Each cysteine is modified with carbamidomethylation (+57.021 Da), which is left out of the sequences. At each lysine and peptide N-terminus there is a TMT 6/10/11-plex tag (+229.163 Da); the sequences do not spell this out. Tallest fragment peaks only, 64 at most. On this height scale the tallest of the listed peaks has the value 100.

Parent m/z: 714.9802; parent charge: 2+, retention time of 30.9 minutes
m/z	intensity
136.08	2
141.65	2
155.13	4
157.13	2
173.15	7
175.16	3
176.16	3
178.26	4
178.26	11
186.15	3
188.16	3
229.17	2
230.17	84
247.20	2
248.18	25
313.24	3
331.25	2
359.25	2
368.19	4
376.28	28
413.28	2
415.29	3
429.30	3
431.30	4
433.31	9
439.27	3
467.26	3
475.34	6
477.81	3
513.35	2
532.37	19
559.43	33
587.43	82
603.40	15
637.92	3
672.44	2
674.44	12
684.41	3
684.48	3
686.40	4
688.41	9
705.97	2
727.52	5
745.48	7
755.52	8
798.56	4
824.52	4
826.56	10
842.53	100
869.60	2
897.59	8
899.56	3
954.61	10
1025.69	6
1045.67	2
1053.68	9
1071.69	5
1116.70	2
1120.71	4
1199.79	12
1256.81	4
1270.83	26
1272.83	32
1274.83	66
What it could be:
1. KPAAAGVK, secure
Mods: only the fixed ones
Precursor mass error: +1.8 ppm
Share of listed intensity explained: 62%
Bond coverage: 7 of 7
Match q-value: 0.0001
Neutral mass: 1427.946 Da
Explained peaks:
230.17  intact tag
359.25  y1-NH3
368.19  int(PAAAG)
376.28  y1
467.26  int(PAAAGV)
475.34  y2
477.81  b6++
532.37  y3
559.43  a1
587.43  b1
603.40  y4
674.44  y5
684.48  b2
705.97  prec-H2O++
727.52  a3
745.48  y6
755.52  b3
798.56  a4
826.56  b4
842.53  y7
869.60  a5
897.59  b5
954.61  b6
1025.69  a7
1053.68  b7

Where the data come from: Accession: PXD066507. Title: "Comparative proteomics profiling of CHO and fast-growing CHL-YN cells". The specimen is from Cricetulus griseus. Sample conditions: tmt channels: CHO-K1-IgG cells, CHL-YN-IgG cells, lung tissue (triplicates); fraction: 24. Enzymatic digestion was performed using trypsin. Tandem mass spectra were obtained on Orbitrap Fusion Lumos by means of HCD fragmentation.